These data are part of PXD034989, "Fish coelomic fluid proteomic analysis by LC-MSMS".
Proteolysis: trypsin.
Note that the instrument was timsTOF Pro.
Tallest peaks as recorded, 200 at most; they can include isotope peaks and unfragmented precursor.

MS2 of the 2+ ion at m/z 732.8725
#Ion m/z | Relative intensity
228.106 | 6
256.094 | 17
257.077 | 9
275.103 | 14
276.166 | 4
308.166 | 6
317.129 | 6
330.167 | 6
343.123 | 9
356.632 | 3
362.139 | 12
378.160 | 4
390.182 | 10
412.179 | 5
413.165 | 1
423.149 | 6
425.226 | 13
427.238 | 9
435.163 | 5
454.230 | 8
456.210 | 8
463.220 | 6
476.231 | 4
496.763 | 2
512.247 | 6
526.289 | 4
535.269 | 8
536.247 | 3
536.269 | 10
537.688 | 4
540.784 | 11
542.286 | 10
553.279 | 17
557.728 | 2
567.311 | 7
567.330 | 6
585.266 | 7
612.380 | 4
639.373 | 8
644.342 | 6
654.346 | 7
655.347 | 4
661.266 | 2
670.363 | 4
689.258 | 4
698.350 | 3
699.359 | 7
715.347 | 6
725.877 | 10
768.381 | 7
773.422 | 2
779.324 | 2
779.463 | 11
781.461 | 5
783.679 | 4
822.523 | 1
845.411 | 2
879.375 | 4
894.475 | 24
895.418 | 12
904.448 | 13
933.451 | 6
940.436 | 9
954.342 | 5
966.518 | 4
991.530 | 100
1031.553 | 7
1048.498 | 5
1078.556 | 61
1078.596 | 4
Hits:
1. GTDLSPDLLQMFK, 0.99
Elemental formula: C65H105N15O21S | Theoretical neutral mass: 1463.7330 Da | Matched intensity: 45% | Bond coverage: 6 of 12 | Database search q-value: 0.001 | Neutral mass: 1463.730 Da | Residues the ladder does not order: G1-L4, M11-K13
Peak identities: 425.23 [y(3)] | 553.28 [y(4)] | 779.46 [y(6)] | 894.48 [y(7)] | 991.53 [y(8)] | 1078.56 [y(9)] | 535.27 [y(4)-H2O] | 536.25 [y(4)-NH3] | 256.09 [b(3)-H2O] | 456.21 [b(5)-H2O] | 330.17 [int. TDL] | 567.31 [int. PDLLQ] | 698.35 [int. PDLLQM]